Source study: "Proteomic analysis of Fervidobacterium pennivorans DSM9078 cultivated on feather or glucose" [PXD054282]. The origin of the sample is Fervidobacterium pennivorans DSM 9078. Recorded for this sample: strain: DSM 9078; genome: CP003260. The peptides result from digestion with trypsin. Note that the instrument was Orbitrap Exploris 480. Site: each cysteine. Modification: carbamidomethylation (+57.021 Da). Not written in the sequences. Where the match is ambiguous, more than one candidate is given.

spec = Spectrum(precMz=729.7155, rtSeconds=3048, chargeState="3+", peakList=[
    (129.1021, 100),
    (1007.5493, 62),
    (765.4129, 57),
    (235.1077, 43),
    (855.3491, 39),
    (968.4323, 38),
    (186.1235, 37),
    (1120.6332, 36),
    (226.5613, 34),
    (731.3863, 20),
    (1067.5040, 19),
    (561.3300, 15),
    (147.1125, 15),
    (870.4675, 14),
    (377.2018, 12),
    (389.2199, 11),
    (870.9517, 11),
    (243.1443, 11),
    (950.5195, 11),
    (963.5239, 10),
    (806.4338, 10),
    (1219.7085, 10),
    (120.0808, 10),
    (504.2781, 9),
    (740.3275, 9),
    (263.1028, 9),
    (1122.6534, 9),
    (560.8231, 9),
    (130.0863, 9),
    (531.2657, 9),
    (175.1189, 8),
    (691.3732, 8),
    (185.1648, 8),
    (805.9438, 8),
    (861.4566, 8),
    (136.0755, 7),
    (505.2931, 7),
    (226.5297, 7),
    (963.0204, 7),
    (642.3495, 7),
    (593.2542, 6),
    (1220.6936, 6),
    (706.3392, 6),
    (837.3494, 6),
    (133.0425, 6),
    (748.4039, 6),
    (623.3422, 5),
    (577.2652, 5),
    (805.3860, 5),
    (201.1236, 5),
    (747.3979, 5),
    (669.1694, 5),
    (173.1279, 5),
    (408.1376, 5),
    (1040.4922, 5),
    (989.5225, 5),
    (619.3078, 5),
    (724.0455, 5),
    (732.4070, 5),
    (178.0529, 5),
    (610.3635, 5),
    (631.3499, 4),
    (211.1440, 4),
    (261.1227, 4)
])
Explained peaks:
m/z 147.11: y1 +K
m/z 377.20: y3 +TE
m/z 505.29: y4 +K
m/z 765.41: y6 +PY
m/z 950.52: y8 +GK
m/z 1007.55: y9 +G
m/z 504.28: y9 2+
m/z 1120.63: y10 +I
m/z 560.82: y10 2+
m/z 1219.71: y11 +V
m/z 610.36: y11 2+
m/z 805.94: y14 2+ +YDI
m/z 870.47: y15 2+ +E
m/z 623.34: y16 3+ +K
m/z 963.02: y17 2+ +G
m/z 642.35: y17 3+
m/z 691.37: y18 3+ +F
m/z 263.10: b2 +DF
m/z 577.27: b5 +GKE
m/z 740.33: b6 +Y
m/z 855.35: b7 +D
m/z 968.43: b8 +I
m/z 1067.50: b9 +V
m/z 619.31: b11 2+ +IG
m/z 129.10: y1-H2O
m/z 130.09: y1-NH3
m/z 747.40: y6-H2O
m/z 861.46: y15-H2O 2+
m/z 837.35: b7-H2O
m/z 235.11: a2
m/z 724.05: parent-NH3 3+
m/z 186.12: GK internal
m/z 243.14: GGK internal
m/z 261.12: PY internal
m/z 389.22: KPY internal
m/z 408.14: EYD internal
m/z 120.08: immonium F
m/z 136.08: immonium Y
m/z 963.52: y17 2+ iso1
Top hit: DFGKEYDIVIGGKPYKTEK
Confidence: confident, 99%
Could also be: nothing close
PTMs: none
Chemical formula: C101H155N23O31
Calculated mass: 2186.1259 Da
Precursor error: -0.6 ppm
Matched intensity: 76%
Bonds covered: 15 of 18
From protein: L-glutamate gamma-semialdehyde dehydrogenase (Ferpe_1995, H9UEV0)
Order taken from the database: G12-K13, P14-Y15, T17-E18